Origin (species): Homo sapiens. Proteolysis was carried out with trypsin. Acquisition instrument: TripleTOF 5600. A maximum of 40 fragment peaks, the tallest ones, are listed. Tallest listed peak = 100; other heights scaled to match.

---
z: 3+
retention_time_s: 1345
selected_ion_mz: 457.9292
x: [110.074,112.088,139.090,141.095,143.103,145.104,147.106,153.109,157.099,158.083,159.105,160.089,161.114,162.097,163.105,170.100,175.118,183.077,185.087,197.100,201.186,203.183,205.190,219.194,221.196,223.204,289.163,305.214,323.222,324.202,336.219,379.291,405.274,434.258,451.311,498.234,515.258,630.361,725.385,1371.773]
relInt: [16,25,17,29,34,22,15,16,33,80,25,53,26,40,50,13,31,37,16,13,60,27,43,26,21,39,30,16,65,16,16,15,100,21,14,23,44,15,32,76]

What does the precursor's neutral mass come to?
A neutral mass of 1370.766 Da follows from (m/z − 1.00728) × 3.

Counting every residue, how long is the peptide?
Residue count: 10.

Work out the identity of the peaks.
{"imm(R-NH3)": 112.088, "y1": 175.118, "y3": 289.163, "whole tag": 305.214, "b1": 434.258, "y5-NH3": 498.234, "y5": 515.258, "b3-NH3": 630.361, "y7": 725.385, "p": 1371.773}

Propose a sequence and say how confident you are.
1) (itraq8)-EGRPLPEGGR 90%